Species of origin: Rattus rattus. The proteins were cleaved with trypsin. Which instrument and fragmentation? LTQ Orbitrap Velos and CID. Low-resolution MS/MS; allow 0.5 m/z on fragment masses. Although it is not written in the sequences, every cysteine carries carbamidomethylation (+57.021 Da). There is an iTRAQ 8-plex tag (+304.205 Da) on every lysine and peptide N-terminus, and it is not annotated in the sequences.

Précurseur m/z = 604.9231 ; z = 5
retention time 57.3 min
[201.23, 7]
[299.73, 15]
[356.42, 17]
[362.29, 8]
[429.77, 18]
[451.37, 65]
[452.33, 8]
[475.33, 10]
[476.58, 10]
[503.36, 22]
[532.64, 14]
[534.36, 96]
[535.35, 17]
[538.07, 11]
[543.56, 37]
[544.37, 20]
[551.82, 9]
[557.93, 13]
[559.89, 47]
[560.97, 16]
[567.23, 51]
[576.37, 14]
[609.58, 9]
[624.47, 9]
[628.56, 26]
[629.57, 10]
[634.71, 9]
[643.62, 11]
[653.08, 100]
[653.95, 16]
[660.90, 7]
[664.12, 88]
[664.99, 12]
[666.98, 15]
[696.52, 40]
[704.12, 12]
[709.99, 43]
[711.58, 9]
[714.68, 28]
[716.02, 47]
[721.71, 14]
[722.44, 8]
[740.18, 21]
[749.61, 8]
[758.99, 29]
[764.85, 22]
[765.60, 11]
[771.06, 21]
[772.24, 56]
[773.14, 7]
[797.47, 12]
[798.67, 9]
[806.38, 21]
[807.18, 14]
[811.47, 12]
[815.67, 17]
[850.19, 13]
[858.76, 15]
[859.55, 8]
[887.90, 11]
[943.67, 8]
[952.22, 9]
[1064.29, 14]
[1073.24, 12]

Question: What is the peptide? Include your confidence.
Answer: GLDPERIIGATDSSGELM[+15.9949]FLM[+15.9949]K (99%)

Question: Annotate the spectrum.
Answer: 451.37 -> y1, 299.73 -> y2++, 711.58 -> y3, 356.42 -> y3++, 503.36 -> y5++, 559.89 -> y6++, 624.47 -> y7++, 653.08 -> y8++, 696.52 -> y9++, 740.18 -> y10++, 797.47 -> y11++, 362.29 -> b1, 475.33 -> b2, 543.56 -> b7++, 628.56 -> b9++, 664.12 -> b10++, 714.68 -> b11++, 772.24 -> b12++, 815.67 -> b13++, 952.22 -> b16++, 1073.24 -> b18-H2O++, 452.33 -> y1 iso1

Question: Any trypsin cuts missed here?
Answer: Uncut after R6; total 1.